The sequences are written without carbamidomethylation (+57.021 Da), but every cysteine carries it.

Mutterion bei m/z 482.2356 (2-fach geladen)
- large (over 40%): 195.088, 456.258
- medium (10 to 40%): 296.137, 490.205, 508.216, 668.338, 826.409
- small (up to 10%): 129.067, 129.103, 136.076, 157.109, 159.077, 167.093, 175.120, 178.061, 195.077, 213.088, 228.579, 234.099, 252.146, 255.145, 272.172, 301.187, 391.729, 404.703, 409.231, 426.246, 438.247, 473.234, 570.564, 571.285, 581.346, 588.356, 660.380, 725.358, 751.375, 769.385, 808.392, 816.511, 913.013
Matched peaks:
y1-H2O: 157.109
int. GT: 159.077
a2: 167.093
y1: 175.120
b2: 195.088
int. PD: 213.088
y2-NH3: 255.145
y2: 272.172
b3: 296.137
y8-H2O++: 404.703
y4-H2O: 438.247
y4: 456.258
precursor-H2O++: 473.234
b5-H2O: 490.205
b5: 508.216
y5: 571.285
y6: 668.338
y7-H2O: 751.375
y7: 769.385
y8-H2O: 808.392
y8: 826.409
Proposed peptides: {"HGTPDPSPR": "high"}
Chemical formula: C40H62N14O14
Calculated mass: 962.4570 Da
Explained intensity: 85%
From protein: BUD13 homolog (BUD13, Q9BRD0)
Observed mass: 962.457 Da
Order not fixed by the main ion series: P6-S7

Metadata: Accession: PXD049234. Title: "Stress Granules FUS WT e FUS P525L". The sample originates from Homo sapiens. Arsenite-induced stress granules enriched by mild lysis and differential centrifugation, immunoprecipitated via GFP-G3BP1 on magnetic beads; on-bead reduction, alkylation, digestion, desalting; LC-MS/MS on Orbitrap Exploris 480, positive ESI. Sample conditions: material: stress granule immunoprecipitate; genotype: FUS P525L; treatment: anti-GFP pull-down (GFP-G3BP1); stress: sodium arsenite 0.5 mM. Proteolysis: trypsin. Tandem mass spectra were obtained on Orbitrap Exploris 480 by means of HCD fragmentation.